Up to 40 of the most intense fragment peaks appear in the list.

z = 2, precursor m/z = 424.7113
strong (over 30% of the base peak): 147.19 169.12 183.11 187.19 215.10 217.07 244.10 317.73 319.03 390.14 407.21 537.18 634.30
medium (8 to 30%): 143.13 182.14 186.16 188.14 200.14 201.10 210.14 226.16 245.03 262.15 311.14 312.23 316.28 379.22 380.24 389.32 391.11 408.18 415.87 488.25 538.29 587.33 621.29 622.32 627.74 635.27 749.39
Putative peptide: VDPFAGDK
Estimated confidence: 0.99
Modified residues: none; Precursor mass error: +0.5 ppm; Share of listed intensity explained: 51%; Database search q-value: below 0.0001; Precursor neutral mass: 847.408 Da; Residues whose order the peaks leave open: none
Fragment assignments: 147.19 -> y1; 262.15 -> y2; 319.03 -> y3; 390.14 -> y4; 537.18 -> y5; 634.30 -> y6; 317.73 -> y6^2+; 749.39 -> y7; 215.10 -> b2; 312.23 -> b3; 587.33 -> b6; 187.19 -> a2; 415.87 -> p-H2O^2+; 391.11 -> y4 isotope; 538.29 -> y5 isotope; 635.27 -> y6 isotope

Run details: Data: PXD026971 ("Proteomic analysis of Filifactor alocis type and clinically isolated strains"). Organism(s): Filifactor alocis. Protein cleavage by trypsin. The instrument in this experiment was Orbitrap Fusion; ions were fragmented by HCD. Fragment tolerance: 0.5 m/z.